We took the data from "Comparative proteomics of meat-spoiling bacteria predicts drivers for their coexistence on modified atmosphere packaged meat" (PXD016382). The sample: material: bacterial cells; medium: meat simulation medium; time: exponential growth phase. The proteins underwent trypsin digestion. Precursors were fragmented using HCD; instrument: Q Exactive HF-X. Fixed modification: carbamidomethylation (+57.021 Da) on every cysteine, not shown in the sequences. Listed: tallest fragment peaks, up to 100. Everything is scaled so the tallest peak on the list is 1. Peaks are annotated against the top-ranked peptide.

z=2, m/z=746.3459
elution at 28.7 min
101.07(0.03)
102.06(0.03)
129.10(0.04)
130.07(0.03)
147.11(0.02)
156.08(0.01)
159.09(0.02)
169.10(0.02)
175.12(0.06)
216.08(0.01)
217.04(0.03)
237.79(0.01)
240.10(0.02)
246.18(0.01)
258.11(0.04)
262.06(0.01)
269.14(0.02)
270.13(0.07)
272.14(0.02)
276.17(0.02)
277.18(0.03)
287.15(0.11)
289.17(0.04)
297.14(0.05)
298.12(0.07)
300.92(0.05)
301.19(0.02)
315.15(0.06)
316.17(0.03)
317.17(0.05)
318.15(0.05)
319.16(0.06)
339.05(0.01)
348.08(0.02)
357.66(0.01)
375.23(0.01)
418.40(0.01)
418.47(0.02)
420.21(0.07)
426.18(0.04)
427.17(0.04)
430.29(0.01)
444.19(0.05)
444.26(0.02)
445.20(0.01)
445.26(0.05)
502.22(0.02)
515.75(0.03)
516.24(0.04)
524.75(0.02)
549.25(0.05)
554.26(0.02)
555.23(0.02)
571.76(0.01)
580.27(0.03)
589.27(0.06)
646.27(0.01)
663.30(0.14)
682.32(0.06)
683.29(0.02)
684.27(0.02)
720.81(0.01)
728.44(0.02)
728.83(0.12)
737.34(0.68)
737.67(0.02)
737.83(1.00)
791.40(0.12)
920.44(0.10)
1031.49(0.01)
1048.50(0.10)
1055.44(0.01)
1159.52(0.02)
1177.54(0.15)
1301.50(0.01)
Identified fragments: 101.07 a(1)+ | 102.06 imm E | 159.09 imm W | 175.12 y(1)+ | 240.10 internal EQ-H2O | 258.11 internal EQ | 272.14 y(2)-NH3+ | 287.15 a(2)+ | 289.17 y(2)+ | 297.14 b(2)-H2O+ | 298.12 b(2)-NH3+ | 315.15 b(2)+ | 420.21 y(3)+ | 426.18 b(3)-H2O+ | 427.17 b(3)-NH3+ | 444.19 b(3)+ | 515.75 y(8)-H2O++ | 516.24 y(8)-NH3++ | 524.75 y(8)++ | 549.25 y(4)+ | 555.23 b(4)-NH3+ | 580.27 y(9)-H2O++ | 589.27 y(9)++ | 646.27 y(5)-NH3+ | 663.30 y(5)+ | 682.32 y(10)++ | 683.29 b(5)-H2O+ | 684.27 b(5)-NH3+ | 737.34 parent-H2O++ | 737.83 parent-NH3++ | 791.40 y(6)+ | 920.44 y(7)+ | 1048.50 y(8)+ | 1159.52 y(9)-H2O+ | 1177.54 y(9)+
Assignment: QWEQEKNEMNR
Estimated probability: 0.99
Calculated mass: 1490.6572 Da; Precursor error: +13.4 ppm; Matched intensity: 77%; From protein: Arginine deiminase family protein (RAK27_03465, A0AAW9K1S5); Protein's organism: Carnobacterium maltaromaticum; Observed mass: 1490.677 Da